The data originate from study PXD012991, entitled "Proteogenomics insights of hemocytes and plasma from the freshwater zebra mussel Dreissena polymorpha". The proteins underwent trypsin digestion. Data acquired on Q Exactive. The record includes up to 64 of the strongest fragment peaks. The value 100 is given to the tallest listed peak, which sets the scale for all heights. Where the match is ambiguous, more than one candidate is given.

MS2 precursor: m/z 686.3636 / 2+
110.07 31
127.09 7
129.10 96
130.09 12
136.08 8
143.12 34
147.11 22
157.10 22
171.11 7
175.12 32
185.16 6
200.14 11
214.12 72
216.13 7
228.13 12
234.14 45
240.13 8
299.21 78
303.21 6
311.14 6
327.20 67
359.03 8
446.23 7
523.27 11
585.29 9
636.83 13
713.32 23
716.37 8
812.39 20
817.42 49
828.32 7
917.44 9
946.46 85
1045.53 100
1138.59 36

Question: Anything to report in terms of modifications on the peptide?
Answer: The answer is no.

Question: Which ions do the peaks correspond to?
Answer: y1 = 147.11 | y2 = 234.14 | y6 = 716.37 | y7 = 817.42 | y8 = 946.46 | y9 = 1045.53 | y9^2 = 523.27 | y12^2 = 636.83 | b2 = 157.10 | b3 = 214.12 | b4 = 327.20 | b11 = 1138.59 | y1-17 = 130.09 | y2-18 = 216.13 | a2 = 129.10 | a4 = 299.21 | internal GI-28 = 143.12 | internal GI = 171.11 | internal GGI = 228.13

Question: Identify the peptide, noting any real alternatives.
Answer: VGGIVETNRPDSK 0.99

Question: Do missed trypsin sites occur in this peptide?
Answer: No missed sites.